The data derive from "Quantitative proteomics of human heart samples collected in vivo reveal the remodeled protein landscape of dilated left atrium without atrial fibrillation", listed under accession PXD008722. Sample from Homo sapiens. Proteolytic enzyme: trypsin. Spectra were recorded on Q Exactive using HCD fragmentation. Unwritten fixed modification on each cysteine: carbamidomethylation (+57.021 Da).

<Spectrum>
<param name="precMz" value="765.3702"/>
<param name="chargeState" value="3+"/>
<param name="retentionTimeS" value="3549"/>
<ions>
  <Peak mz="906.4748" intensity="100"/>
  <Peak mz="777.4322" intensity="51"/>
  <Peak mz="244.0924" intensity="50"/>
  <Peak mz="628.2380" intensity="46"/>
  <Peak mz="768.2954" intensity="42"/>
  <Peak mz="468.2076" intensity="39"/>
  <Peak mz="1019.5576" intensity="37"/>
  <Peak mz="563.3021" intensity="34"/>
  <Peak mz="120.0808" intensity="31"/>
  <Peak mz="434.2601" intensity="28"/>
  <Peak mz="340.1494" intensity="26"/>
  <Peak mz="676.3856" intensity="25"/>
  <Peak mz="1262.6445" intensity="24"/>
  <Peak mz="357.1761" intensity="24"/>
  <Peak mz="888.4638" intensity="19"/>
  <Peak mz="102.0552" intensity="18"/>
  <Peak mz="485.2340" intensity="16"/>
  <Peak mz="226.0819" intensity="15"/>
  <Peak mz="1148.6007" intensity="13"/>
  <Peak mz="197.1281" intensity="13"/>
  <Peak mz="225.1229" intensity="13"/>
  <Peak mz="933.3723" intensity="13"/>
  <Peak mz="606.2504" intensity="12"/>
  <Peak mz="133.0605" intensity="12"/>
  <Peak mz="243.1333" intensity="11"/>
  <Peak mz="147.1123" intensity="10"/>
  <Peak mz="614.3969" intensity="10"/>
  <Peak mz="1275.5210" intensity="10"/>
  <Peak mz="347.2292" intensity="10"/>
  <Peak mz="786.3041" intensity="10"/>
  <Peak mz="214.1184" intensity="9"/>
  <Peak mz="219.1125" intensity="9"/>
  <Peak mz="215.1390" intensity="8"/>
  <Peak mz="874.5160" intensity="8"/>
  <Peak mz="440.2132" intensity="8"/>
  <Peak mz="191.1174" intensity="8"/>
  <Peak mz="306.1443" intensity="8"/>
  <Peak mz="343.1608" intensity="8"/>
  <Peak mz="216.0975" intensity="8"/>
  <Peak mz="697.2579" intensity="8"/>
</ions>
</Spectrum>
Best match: [Gln->pyro-Glu]-QLDQCSAFVNEIETIESSLK
P(correct): 0.99
Other contenders: none
PTMs: cyclisation to pyroglutamate on the N-terminus | Theoretical neutral mass: 2293.0784 Da | Error: +4.5 ppm | Backbone bonds with an ion: 16 of 19 | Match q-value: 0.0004 | From protein: Utrophin (UTRN, P46939) | Taxon: Homo sapiens | Measured neutral mass: 2293.089 Da | Order not fixed by the main ion series: Q1-L2, S6-A7, S18-L19
Labelled peaks: 102.06 (E immonium) | 120.08 (F immonium) | 147.11 (y1) | 191.12 (int(AF-CO)) | 197.13 (a2) | 214.12 (int(VN)) | 215.14 (int(TI)) | 216.10 (int(DQ-CO)) | 219.11 (int(AF)) | 225.12 (b2) | 243.13 (int(EI)) | 244.09 (int(DQ)) | 306.14 (int(SAF)) | 340.15 (b3) | 343.16 (int(VNE)) | 347.23 (y3) | 357.18 (int(LDQ)) | 434.26 (y4) | 440.21 (a4) | 468.21 (b4) | 563.30 (y5) | 628.24 (b5) | 676.39 (y6) | 697.26 (b6-H2O) | 768.30 (b7-H2O) | 777.43 (y7) | 786.30 (b7) | 888.46 (y8-H2O) | 906.47 (y8) | 933.37 (b8) | 1019.56 (y9) | 1148.60 (y10) | 1262.64 (y11) | 1275.52 (b11)